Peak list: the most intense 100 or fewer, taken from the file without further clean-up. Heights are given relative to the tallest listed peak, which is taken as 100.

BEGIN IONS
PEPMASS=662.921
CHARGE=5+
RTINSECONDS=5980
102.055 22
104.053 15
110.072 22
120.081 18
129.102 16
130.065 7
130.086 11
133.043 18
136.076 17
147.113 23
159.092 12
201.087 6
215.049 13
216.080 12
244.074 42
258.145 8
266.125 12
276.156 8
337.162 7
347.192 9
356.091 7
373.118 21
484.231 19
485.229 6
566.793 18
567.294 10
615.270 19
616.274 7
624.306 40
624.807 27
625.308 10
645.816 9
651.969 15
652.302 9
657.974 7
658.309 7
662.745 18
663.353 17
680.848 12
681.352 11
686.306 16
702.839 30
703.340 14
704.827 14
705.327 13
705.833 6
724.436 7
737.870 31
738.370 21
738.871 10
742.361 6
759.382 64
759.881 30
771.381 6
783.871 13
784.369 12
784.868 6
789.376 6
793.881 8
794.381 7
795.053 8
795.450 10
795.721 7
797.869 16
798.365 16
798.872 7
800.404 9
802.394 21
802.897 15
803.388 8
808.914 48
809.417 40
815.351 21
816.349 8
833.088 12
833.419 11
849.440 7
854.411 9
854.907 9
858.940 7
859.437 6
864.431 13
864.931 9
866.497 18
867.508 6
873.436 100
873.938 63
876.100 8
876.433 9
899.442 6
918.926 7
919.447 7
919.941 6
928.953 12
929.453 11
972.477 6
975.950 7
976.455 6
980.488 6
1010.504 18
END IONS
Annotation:
- y1 +K, 147.113
- y2 +E, 276.156
- y3 +A, 347.192
- y10²⁺, 566.793
- y11²⁺ +D, 624.306
- y12²⁺ +I, 680.848
- y13²⁺ +N, 737.870
- y14²⁺ +E, 802.394
- y15²⁺ +L, 858.940
- y17²⁺ +GW, 980.488
- y19³⁺ +HQ, 742.361
- y20³⁺ +S, 771.381
- y21³⁺ +A, 795.053
- y24³⁺ +AEL, 899.442
- b2 +HQ, 266.125
- b3 +A, 337.162
- b4 +F, 484.231
- b5 +M, 615.270
- b6 +A, 686.306
- b7 +E, 815.351
- b13²⁺, 704.827
- b14²⁺ +W, 797.869
- b15²⁺ +L, 854.411
- b16²⁺ +E, 918.926
- b17²⁺ +N, 975.950
- y1-H2O, 129.102
- y1-NH3, 130.086
- y2-H2O, 258.145
- y14-NH3²⁺, 793.881
- a6, 658.309
- imm. E, 102.055
- imm. M, 104.053
- imm. H, 110.072
- imm. F, 120.081
- imm. W, 159.092
- y10²⁺ 13C, 567.294
- b5 13C, 616.274
- y11²⁺ 13C, 624.807
- y11²⁺ 13C2, 625.308
- y12²⁺ 13C, 681.352
- b13²⁺ 13C, 705.327
- b13²⁺ 13C2, 705.833
- y13²⁺ 13C, 738.370
- y13²⁺ 13C2, 738.871
- y14-NH3²⁺ 13C, 794.381
- b14²⁺ 13C, 798.365
- b14²⁺ 13C2, 798.872
- y14²⁺ 13C, 802.897
- b7 13C, 816.349
- b15²⁺ 13C, 854.907
- y15²⁺ 13C, 859.437
- b17²⁺ 13C, 976.455
First choice: HQAFMAELASHQGWLENIDAEGRQLMAEK
How sure: confident, 99%
Also possible: none
PTMs: none
Molecular formula: C143H220N42O45S2
Calculated monoisotopic mass: 3309.5659 Da
Backbone bonds with an ion: 20 of 28
Observed mass: 3309.569 Da

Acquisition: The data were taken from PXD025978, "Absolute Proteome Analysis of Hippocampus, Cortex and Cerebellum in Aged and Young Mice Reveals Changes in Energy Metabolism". The sample derives from Mus musculus. Experimental condition: strain: C57BL/10J; extract: SDS lysate, MED FASP LysC and trypsin digest. The proteins were cleaved with trypsin. The instrument was Q Exactive HF, and the fragmentation method was HCD.